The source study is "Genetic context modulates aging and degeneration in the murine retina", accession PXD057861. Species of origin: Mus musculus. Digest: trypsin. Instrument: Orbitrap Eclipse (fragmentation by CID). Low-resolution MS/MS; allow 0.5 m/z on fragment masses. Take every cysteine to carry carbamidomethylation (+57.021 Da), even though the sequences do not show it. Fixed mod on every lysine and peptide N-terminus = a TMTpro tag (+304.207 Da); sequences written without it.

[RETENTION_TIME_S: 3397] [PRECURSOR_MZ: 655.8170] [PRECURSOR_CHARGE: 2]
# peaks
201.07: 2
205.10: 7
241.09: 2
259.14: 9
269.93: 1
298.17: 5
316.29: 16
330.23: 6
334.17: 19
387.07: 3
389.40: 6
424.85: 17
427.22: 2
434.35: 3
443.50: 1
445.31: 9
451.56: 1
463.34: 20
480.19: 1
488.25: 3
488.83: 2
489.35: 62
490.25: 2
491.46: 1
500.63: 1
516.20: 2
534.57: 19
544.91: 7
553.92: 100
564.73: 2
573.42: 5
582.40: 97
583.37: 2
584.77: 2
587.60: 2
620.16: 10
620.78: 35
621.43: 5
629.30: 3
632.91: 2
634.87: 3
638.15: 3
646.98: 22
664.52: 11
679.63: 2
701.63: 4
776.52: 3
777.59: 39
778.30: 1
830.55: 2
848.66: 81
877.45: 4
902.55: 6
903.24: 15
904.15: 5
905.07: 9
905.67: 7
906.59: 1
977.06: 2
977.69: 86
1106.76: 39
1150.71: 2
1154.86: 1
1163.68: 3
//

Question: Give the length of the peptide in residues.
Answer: Peptide length = 9 residues.

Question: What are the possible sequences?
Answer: ETELAEEGE
Assignment confidence: firm

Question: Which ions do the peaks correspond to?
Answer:
* 205.10 = y2
* 316.29 = y3-H2O
* 334.17 = y3
* 434.35 = b1
* 445.31 = y4-H2O
* 463.34 = y4
* 646.98 = prec-H2O++
* 664.52 = b3
* 776.52 = y7
* 777.59 = b4
* 830.55 = b5-H2O
* 848.66 = b5
* 877.45 = y8
* 977.69 = b6
* 1106.76 = b7
* 1163.68 = b8

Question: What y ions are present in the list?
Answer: y2, y3, y4, y7 and y8.

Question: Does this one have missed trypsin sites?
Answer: There are none.

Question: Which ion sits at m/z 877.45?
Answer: That's y8 at m/z 877.45, in other words the last 8 residues (TELAEEGE), charge 1+.

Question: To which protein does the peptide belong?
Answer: Band 4.1-like protein 2 (Epb41l2, O70318), residues 979 to 987.